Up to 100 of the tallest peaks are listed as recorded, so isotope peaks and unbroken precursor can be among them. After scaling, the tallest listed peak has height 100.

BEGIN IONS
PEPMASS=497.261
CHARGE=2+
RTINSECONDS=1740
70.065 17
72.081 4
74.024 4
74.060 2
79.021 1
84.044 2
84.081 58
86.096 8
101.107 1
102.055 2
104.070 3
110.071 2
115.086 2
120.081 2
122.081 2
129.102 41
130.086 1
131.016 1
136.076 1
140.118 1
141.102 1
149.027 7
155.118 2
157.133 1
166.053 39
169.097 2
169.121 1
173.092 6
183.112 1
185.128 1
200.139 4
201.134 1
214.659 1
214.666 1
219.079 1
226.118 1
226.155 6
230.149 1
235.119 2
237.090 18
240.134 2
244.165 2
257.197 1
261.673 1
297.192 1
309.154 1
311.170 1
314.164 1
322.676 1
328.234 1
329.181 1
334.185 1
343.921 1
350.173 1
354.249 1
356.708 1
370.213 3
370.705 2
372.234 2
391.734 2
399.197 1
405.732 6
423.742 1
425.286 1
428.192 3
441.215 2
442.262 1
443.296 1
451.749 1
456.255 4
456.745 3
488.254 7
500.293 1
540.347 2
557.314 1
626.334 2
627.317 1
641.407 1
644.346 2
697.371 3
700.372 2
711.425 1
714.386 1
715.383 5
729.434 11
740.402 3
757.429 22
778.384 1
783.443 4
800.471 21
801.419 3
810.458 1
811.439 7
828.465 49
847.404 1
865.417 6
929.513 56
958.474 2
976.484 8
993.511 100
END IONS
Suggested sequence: KSRQGSLAM(+15.99) (0.99)
Chemical formula: C39H72N14O14S
Theoretical neutral mass: 992.5073 Da
Species: Homo sapiens
Order taken from the database: none
Annotated peaks:
- Imm-Q-NH3, 84.044
- Imm-K-NH3, 84.081
- Imm-L/I, 86.096
- a1, 101.107
- y1-CH4SO, 102.055
- y1, 166.053
- y2-CH4SO, 173.092
- y2-H2O, 219.079
- y2, 237.090
- b6-NH3++, 314.164
- b6++, 322.676
- internal GSLA, 329.181
- y3, 350.173
- b7-H2O++, 370.213
- b7-NH3++, 370.705
- b3, 372.234
- b8-H2O++, 405.732
- parent-H2O++, 488.254
- b4, 500.293
- b5, 557.314
- b6-H2O, 626.334
- b6-NH3, 627.317
- b6, 644.346
- y7-CH4SO, 714.386
- a7, 729.434
- b7-NH3, 740.402
- b7, 757.429
- y7, 778.384
- a8, 800.471
- y8-CH4SO, 801.419
- b8-H2O, 810.458
- b8-NH3, 811.439
- b8, 828.465
- y8-H2O, 847.404
- y8, 865.417
- parent, 993.511

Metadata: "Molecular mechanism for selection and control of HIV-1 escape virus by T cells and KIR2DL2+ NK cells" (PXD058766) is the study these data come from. The study covers Homo sapiens and Human immunodeficiency virus 1. Note that the peptides were measured with no protease digestion. The instrument used was Q Exactive HF.